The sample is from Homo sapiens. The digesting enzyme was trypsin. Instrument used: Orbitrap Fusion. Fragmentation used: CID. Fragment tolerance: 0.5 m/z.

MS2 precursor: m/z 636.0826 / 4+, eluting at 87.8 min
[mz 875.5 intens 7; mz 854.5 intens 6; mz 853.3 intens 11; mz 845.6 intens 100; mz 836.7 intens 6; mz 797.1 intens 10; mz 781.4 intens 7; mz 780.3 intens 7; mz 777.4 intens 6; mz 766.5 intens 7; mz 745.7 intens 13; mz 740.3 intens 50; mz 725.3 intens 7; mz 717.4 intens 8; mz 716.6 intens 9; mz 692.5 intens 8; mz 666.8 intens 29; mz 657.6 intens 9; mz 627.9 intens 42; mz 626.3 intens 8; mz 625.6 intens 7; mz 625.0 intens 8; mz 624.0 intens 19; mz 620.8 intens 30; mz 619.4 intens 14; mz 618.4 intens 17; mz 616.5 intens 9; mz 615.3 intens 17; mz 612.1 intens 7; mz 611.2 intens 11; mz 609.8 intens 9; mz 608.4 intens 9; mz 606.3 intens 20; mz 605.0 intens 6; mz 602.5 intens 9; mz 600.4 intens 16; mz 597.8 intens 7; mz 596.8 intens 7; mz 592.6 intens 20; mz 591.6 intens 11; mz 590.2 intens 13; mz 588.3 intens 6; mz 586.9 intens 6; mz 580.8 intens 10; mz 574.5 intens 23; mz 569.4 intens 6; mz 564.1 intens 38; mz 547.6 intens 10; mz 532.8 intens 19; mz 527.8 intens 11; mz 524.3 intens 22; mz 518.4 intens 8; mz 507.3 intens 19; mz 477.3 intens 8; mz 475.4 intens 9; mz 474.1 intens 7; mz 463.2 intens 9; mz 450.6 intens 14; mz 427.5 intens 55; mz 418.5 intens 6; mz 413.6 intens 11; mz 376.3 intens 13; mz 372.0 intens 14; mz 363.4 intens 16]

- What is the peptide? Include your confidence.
  (tmt)-EDHNQPLFGVQFNWHSK(tmt) (99%)

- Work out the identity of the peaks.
  363.4 -> b(4)^2, 376.3 -> y(1), 427.5 -> b(5)^2, 463.2 -> y(2), 474.1 -> b(2), 564.1 -> y(12)^3, 588.3 -> y(7)^2, 600.4 -> y(3), 611.2 -> b(3), 725.3 -> b(4), 740.3 -> y(10)^2, 853.3 -> b(5), 854.5 -> b(5) isotope

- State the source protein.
  Polycomb protein EED (EED, O75530), residues 90 to 106.

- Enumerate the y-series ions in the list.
  y1, y2, y3, y7, y10 and y12.

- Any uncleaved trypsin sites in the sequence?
  No missed sites.